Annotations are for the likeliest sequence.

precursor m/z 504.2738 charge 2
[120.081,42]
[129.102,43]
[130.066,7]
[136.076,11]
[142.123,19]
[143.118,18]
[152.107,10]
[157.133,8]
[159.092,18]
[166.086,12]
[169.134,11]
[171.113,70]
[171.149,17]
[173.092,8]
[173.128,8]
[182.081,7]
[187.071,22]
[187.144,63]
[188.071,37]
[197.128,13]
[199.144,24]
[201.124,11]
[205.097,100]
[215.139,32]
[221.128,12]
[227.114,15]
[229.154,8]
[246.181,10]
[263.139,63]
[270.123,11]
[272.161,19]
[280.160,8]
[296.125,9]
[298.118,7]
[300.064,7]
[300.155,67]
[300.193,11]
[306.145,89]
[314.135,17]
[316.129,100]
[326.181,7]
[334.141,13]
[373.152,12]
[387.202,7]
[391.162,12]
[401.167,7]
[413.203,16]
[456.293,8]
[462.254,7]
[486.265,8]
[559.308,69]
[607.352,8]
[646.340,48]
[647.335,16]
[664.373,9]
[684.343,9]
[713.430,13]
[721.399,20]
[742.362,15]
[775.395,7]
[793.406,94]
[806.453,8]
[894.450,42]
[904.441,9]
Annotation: 246.181 [y2]; 462.254 [y4]; 559.308 [y5]; 280.160 [y5^2]; 646.340 [y6]; 793.406 [y7]; 894.450 [y8]; 215.139 [b2]; 129.102 [y1-H2O]; 229.154 [y2-NH3]; 775.395 [y7-H2O]; 197.128 [b2-H2O]; 187.144 [a2]; 296.125 [internal PSE-H2O]; 314.135 [internal PSE]; 401.167 [internal SPSE]; 413.203 [internal PSEV]; 120.081 [F immonium]
Possible identities: {"LTFSPSEVK": "99%"}
Mods: none | Calculated mass: 1006.5335 Da | Precursor error: -0.5 ppm | Intensity explained: 35% | Backbone bonds with an ion: 6 of 8 | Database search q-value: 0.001 | Protein: Delta-1-pyrroline-5-carboxylate synthase (ALDH18A1, P54886) | Cleavage: one end was not made by the enzyme

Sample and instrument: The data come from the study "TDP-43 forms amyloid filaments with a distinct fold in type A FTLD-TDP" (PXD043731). The sample was prepared from Homo sapiens. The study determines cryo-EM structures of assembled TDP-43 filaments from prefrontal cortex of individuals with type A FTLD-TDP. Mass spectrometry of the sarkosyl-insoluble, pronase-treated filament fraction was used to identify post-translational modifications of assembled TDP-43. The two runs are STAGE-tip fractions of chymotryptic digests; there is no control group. Digestion protease: chymotrypsin. Acquisition details: instrument Orbitrap Eclipse, fragmentation HCD.